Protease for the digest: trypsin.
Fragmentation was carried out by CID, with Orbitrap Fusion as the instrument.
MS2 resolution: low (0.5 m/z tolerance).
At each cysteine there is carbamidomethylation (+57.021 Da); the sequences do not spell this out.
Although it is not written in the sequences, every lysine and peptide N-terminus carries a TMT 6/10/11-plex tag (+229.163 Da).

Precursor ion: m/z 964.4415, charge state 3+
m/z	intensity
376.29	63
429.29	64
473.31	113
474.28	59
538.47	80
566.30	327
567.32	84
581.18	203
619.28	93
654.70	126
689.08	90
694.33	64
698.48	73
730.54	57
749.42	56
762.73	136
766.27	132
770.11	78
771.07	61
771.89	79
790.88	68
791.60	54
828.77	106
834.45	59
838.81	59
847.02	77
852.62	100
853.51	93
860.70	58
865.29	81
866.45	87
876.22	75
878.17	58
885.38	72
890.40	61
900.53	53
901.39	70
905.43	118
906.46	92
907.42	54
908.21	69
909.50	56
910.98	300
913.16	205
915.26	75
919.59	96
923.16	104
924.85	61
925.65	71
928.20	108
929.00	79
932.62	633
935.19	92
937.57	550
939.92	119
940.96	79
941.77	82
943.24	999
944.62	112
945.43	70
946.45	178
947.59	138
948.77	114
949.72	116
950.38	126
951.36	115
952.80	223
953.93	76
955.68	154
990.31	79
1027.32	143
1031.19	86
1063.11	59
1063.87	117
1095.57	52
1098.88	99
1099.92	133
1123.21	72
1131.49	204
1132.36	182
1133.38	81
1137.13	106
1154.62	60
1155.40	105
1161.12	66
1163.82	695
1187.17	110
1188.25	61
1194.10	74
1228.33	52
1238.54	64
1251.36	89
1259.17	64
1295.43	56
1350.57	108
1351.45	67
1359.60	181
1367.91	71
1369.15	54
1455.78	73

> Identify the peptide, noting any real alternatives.
1) QAHPPTGLEFSM(ox)YCNFFNNSER | very strong, 99%

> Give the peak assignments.
429.29  b2
566.30  b3
567.32  b3 M+1
619.28  y5
766.27  y6
866.45  y13^2
901.39  b7-NH3
913.16  y7
932.62  b14^2
1027.32  y8
1063.87  b16^2
1137.13  b17^2
1163.82  y19^2
1187.17  y9
1188.25  y9 M+1
1194.10  b18^2
1251.36  b19^2
1350.57  y10
1351.45  y10 M+1
1359.60  b21^2

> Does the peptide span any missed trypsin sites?
None.